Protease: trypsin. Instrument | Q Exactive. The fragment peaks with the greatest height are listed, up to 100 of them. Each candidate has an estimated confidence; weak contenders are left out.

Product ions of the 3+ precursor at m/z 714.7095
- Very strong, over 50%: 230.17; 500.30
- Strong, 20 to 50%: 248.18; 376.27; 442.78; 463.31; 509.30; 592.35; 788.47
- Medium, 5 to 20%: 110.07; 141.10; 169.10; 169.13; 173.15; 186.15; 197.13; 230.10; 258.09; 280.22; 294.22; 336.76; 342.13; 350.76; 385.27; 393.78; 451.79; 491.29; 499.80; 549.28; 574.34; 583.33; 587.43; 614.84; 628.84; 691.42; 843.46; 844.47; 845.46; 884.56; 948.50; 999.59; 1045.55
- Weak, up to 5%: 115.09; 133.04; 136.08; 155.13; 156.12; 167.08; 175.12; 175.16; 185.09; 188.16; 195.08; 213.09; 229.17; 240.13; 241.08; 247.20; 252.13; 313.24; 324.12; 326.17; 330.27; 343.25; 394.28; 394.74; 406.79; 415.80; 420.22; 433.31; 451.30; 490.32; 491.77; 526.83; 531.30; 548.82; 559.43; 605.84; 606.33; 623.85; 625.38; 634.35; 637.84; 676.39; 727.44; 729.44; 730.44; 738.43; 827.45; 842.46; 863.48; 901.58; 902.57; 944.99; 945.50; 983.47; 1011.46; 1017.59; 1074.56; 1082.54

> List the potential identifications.
(tmt)-K(tmt)LS(ph)DDPC(cam)PVESK(tmt), 99%

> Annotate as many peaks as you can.
- imm(C(cam)), 133.04
- int(PV-CO), 169.13
- int(DP-CO), 185.09
- int(PV), 197.13
- int(DP), 213.09
- int(PC(cam)-CO), 230.10
- whole tag, 230.17
- int(PC(cam)), 258.09
- b(1)²⁺, 294.22
- int(PVE), 326.17
- b(2)²⁺, 350.76
- y(1), 376.27
- b(3)-H3PO4²⁺, 385.27
- y(5)²⁺, 394.74
- b(4)-H3PO4²⁺, 442.78
- y(2), 463.31
- b(4)²⁺, 491.77
- b(5)-H3PO4²⁺, 500.30
- b(6)-H3PO4²⁺, 548.82
- b(5)²⁺, 549.28
- a(1), 559.43
- y(3)-H2O, 574.34
- b(1), 587.43
- y(3), 592.35
- b(7)-H3PO4²⁺, 628.84
- y(4), 691.42
- y(5), 788.47
- b(4)-H3PO4, 884.56
- y(6), 948.50
- b(5)-H3PO4, 999.59
- y(7), 1045.55

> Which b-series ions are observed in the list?
b1, b2, b4 and b5.